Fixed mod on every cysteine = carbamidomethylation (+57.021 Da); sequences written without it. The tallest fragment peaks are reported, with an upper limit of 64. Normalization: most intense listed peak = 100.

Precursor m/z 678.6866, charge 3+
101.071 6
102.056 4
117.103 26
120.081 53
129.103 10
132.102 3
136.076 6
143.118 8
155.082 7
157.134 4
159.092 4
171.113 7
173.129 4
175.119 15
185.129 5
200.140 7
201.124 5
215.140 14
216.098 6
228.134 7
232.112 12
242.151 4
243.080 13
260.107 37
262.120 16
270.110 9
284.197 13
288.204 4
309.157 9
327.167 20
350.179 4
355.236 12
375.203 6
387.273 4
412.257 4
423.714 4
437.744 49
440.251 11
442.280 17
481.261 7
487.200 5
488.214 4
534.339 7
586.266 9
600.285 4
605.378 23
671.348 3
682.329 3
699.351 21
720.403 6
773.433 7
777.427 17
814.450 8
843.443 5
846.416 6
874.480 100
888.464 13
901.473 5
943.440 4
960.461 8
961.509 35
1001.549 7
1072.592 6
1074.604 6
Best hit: VCPTQIFNLSPGDAFVIR, 99%
Mods: only the fixed ones
Chemical formula: C92H144N24O26S
Precursor error: -1.2 ppm
Matched intensity: 71%
Backbone bonds with an ion: 14 of 17
Measured neutral mass: 2033.038 Da
Assigned peaks:
* 175.119 = y1
* 288.204 = y2
* 387.273 = y3
* 534.339 = y4
* 605.378 = y5
* 720.403 = y6
* 777.427 = y7
* 874.480 = y8
* 437.744 = y8^2
* 961.509 = y9
* 481.261 = y9^2
* 1074.604 = y10
* 260.107 = b2
* 586.266 = b5
* 699.351 = b6
* 846.416 = b7
* 960.461 = b8
* 682.329 = b6-NH3
* 943.440 = b8-NH3
* 232.112 = a2
* 155.082 = internal-PG
* 173.129 = internal-LS-CO
* 200.140 = internal-NL-CO
* 201.124 = internal-LS
* 228.134 = internal-NL
* 242.151 = internal-QI
* 262.120 = internal-FN
* 270.110 = internal-PGD
* 309.157 = internal-PTQ-H2O
* 327.167 = internal-PTQ
* 375.203 = internal-IFN
* 440.251 = internal-PTQI
* 487.200 = internal-CPTQ
* 488.214 = internal-PGDAF
* 101.071 = immonium Q
* 120.081 = immonium F

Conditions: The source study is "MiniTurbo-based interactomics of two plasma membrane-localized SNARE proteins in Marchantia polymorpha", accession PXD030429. Sample origin: Marchantia polymorpha. Enzymatic digestion was performed using trypsin. Mass spectrometer Q Exactive, fragmentation HCD.